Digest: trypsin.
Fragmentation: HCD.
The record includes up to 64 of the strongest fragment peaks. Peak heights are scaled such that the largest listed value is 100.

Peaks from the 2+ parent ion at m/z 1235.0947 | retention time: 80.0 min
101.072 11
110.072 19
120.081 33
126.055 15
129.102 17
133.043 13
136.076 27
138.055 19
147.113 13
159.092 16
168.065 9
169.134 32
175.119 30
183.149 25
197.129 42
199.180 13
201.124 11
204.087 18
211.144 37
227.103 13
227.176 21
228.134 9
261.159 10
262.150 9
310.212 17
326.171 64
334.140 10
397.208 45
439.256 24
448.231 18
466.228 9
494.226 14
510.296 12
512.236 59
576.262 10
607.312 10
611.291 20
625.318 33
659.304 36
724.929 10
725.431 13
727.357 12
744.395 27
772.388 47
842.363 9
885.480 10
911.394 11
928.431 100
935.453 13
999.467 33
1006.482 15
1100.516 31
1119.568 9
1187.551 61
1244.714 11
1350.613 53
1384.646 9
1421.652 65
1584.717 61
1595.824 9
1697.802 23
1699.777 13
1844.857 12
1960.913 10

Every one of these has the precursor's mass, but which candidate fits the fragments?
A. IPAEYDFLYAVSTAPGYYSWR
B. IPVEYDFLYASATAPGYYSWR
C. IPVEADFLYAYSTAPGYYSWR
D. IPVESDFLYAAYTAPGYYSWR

Answer: C

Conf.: 99%
Annotation: F immonium at 120.081; Y immonium at 136.076; W immonium at 159.092; int. PV-CO at 169.134; y1 at 175.119; a2 at 183.149; int. PV at 197.129; b2 at 211.144; int. FL at 261.159; b3 at 310.212; int. PVE at 326.171; int. ADF at 334.140; int. PVEA at 397.208; b4 at 439.256; y3 at 448.231; b5 at 510.296; int. PVEAD at 512.236; b6-H2O at 607.312; y4 at 611.291; b6 at 625.318; int. PVEADF at 659.304; a7 at 744.395; b7 at 772.388; b8 at 885.480; y7-NH3 at 911.394; y7 at 928.431; y8 at 999.467; y9 at 1100.516; b10 at 1119.568; y10 at 1187.551; y11 at 1350.613; y12 at 1421.652; y13 at 1584.717; y14 at 1697.802; y15 at 1844.857